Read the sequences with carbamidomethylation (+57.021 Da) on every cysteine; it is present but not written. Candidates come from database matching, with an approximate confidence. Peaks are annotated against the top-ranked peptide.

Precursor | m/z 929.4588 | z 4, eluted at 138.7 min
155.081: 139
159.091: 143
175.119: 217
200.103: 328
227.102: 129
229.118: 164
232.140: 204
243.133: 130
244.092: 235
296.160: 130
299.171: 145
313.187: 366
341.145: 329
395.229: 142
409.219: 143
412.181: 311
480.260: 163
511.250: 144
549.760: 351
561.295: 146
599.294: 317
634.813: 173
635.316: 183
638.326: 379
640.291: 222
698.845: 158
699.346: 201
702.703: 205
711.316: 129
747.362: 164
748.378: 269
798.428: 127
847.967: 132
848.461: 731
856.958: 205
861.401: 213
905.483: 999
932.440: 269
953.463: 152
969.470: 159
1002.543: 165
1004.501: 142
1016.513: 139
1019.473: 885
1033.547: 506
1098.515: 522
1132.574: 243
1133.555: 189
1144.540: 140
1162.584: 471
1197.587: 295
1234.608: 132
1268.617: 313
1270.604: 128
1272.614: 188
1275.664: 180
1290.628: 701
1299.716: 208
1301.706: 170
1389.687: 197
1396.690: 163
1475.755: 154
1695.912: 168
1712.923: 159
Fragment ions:
  1162.58 y33^3
  969.47 b10
  1098.52 b11
  549.76 b11^2
  1197.59 b12
  599.29 b12^2
  1268.62 b13
  634.81 b13^2
  1396.69 b14
  698.85 b14^2
  748.38 b15^2
  635.32 b13^2 iso1
  699.35 b14^2 iso1
Peptide call: AASRPVNDSAEVAQVGTISANGETEIGRQIAEAM[Oxidation]QK (weak, 60%)

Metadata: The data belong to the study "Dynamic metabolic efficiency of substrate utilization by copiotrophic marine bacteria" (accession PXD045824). Species in the dataset: Alteromonas macleodii and Ruegeria pomeroyi DSS-3. Digestion of the proteins employed trypsin. The instrument was Orbitrap Fusion.